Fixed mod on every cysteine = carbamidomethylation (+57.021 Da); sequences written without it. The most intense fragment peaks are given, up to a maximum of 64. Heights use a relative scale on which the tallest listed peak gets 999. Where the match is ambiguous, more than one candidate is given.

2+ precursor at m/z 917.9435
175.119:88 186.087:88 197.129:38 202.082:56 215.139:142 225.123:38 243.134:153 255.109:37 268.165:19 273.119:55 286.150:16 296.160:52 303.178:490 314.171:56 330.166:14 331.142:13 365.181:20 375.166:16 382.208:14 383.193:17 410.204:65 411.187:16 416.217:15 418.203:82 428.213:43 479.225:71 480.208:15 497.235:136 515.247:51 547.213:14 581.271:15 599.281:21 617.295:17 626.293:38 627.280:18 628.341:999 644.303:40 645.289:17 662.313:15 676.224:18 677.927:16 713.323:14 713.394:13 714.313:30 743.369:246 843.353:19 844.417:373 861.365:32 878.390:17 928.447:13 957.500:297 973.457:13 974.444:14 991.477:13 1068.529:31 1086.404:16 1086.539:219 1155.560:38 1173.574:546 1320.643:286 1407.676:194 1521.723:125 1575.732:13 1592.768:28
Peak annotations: 175.12 [y1], 186.09 [AN internal], 202.08 [NS internal], 215.14 [a2], 225.12 [b2-H2O], 243.13 [b2], 255.11 [ANS-H2O internal], 273.12 [ANS internal], 286.15 [y2-NH3], 296.16 [b3-H2O], 303.18 [y2], 314.17 [b3], 330.17 [SEL internal], 410.20 [b4-H2O], 411.19 [b4-NH3], 418.20 [y3], 428.21 [b4], 497.24 [b5-H2O], 515.25 [b5], 628.34 [y5], 644.30 [b6-H2O], 645.29 [b6-NH3], 662.31 [b6], 743.37 [y6], 844.42 [y7], 861.37 [b8-NH3], 878.39 [b8], 957.50 [y8], 973.46 [b9-H2O], 974.44 [b9-NH3], 991.48 [b9], 1068.53 [y9-H2O], 1086.54 [y9], 1155.56 [y10-H2O], 1173.57 [y10], 1320.64 [y11], 1407.68 [y12], 1521.72 [y13], 1575.73 [y14-NH3], 1592.77 [y14]
Top hit: ELANSFSELTDPIDQR (confidence 99%)
Modified residues: none
Elemental formula: C78H123N21O30
Calculated monoisotopic mass: 1833.8745 Da
Intensity explained: 91%
Source protein: Lysine--tRNA ligase (lysS, P73443)
Location: 422-437
Protein's organism: Synechocystis sp.
Residues the ladder does not order: E1-L2, P12-I13

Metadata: Sample source (organism): Synechocystis sp. PCC 6803 substr. GT-I. Bead-beating lysis in 8 M urea/TEAB, DTT/CAA reduction-alkylation, Lys-C then trypsin digestion, C18 Sep-Pak cleanup; nanoLC on 50 cm C18 column, 90 min gradient, Q Exactive HF data-dependent Top 8 acquisition. Enzyme: trypsin. Note that the data were acquired on Q Exactive HF with HCD fragmentation.